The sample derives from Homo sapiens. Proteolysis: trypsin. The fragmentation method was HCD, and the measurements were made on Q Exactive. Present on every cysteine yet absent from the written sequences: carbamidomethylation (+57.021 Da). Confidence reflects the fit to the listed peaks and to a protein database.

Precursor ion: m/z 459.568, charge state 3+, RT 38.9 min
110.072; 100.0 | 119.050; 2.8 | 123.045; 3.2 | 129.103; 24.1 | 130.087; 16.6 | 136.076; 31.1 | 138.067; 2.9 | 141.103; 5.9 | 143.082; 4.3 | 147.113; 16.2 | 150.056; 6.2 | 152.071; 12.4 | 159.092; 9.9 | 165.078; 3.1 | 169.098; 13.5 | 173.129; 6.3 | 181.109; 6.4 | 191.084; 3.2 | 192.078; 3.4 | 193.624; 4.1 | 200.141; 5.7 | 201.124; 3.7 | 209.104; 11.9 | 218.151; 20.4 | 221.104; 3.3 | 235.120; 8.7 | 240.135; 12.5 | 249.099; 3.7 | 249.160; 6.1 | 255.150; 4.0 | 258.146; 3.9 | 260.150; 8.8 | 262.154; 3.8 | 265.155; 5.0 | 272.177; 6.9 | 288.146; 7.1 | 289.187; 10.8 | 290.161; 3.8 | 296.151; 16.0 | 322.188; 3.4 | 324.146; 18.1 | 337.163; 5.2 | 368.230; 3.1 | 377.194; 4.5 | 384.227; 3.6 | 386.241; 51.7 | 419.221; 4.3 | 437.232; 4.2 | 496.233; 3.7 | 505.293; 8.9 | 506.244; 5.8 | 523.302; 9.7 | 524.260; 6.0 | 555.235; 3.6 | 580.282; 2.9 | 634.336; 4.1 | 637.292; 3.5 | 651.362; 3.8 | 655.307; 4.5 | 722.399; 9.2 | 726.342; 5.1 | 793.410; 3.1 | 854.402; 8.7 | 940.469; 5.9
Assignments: y1 (147.11) | y2 (218.15) | y3 (289.19) | y4 (386.24) | y4++ (193.62) | y5 (523.30) | y5++ (262.15) | y6 (651.36) | y7 (722.40) | y9 (940.47) | b2 (324.15) | b3 (437.23) | b4 (524.26) | b5 (655.31) | b6 (726.34) | b7 (854.40) | b8++ (496.23) | b10++ (580.28) | y1-H2O (129.10) | y1-NH3 (130.09) | y2-H2O (200.14) | y2-NH3 (201.12) | y4-H2O (368.23) | y6-NH3 (634.34) | b3-H2O (419.22) | b5-H2O (637.29) | a2 (296.15) | internal-PA-CO (141.10) | internal-AA (143.08) | internal-PA (169.10) | internal-HP (235.12) | internal-PAA (240.14) | internal-AQH (337.16) | internal-HPAA (377.19) | imm. H (110.07) | imm. W (159.09)
Sequence: HWLSMAQHPAAK [firm]
Modifications: none | Molecular formula: C62H93N19O15S | Theoretical neutral mass: 1375.6819 Da | Bonds covered: 10 of 11 | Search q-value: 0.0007 | Taxon: Homo sapiens | Termini: one end was not made by the enzyme